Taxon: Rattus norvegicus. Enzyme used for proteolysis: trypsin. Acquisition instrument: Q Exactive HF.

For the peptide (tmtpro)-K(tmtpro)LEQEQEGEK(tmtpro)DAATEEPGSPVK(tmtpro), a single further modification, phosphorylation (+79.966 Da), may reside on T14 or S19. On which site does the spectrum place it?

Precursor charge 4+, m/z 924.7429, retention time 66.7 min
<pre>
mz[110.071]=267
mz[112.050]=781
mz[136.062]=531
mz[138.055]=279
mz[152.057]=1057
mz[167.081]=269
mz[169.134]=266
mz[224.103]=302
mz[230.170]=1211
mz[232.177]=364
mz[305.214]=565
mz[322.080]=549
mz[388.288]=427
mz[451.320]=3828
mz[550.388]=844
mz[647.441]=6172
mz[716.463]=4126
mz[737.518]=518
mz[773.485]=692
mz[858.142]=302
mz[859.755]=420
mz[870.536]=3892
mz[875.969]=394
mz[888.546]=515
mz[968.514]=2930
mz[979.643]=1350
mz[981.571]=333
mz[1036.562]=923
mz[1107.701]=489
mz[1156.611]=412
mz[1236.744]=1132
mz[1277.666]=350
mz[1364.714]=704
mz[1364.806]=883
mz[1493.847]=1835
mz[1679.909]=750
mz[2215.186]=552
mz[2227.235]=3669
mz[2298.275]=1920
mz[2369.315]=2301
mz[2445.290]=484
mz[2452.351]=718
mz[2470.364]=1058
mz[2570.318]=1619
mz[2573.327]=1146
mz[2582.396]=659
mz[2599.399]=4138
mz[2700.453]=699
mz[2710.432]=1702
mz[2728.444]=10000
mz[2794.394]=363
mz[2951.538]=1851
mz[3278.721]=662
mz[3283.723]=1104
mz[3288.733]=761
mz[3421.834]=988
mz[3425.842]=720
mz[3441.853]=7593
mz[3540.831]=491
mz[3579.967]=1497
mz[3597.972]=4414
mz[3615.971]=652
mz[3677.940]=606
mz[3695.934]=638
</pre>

So it is S19: (tmtpro)-K(tmtpro)LEQEQEGEK(tmtpro)DAATEEPGS(ph)PVK(tmtpro). S19 fits y6 at 968.514, b15 at 2599.399 and b16 at 2728.444; the alternative, T14, fails to.

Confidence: almost certain, 99%
Peaks accounted for: 305.214: whole tag | 322.080: int. PGS(ph) | 451.320: y1 | 550.388: y2 | 647.441: y3 | 716.463: y4-H3PO4 | 737.518: b1 | 773.485: y5-H3PO4 | 870.536: y6-H3PO4 | 968.514: y6 | 979.643: b3 | 1107.701: b4 | 1236.744: b5 | 1364.714: b16++ | 1364.806: b6 | 1493.847: b7 | 1679.909: b9 | 2227.235: b11 | 2298.275: b12 | 2369.315: b13 | 2452.351: b14-H2O | 2470.364: b14 | 2582.396: b15-NH3 | 2599.399: b15 | 2700.453: a16 | 2710.432: b16-H2O | 2728.444: b16 | 2951.538: b19-H3PO4 | 3695.934: precursor